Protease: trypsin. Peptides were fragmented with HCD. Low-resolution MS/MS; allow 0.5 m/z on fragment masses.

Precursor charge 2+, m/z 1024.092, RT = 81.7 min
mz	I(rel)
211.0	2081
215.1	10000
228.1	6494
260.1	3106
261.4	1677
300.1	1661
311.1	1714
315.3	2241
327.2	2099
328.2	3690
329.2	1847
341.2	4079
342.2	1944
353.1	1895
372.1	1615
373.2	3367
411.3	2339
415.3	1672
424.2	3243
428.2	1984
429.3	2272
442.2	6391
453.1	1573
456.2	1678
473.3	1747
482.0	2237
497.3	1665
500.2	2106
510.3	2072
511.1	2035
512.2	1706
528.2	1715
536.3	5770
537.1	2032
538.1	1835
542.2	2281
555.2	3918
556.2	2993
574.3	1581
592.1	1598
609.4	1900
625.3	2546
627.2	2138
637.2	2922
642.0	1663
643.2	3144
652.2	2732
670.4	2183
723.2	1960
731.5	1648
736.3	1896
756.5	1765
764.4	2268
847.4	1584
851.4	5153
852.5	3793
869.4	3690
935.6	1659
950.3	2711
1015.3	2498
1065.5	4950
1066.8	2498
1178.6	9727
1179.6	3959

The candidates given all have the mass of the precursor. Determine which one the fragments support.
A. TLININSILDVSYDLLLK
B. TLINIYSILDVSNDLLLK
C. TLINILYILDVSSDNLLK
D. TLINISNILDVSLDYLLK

TLINISNILDVSLDYLLK, option D. b and y ions with a match: 13 for A, 6 for B, 6 for C and 15 for D.

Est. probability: 0.99
Peak assignments: 215.1 is b2; 260.1 is y2; 300.1 is a3; 328.2 is b3; 373.2 is y3; 424.2 is b4-H2O; 442.2 is b4; 536.3 is y4; 537.1 is y4 isotope; 555.2 is b5; 625.3 is b6-NH3; 756.5 is b7; 764.4 is y6; 851.4 is y7; 869.4 is b8; 1015.3 is prec-H2O++; 1065.5 is y9; 1178.6 is y10; 1179.6 is y10 isotope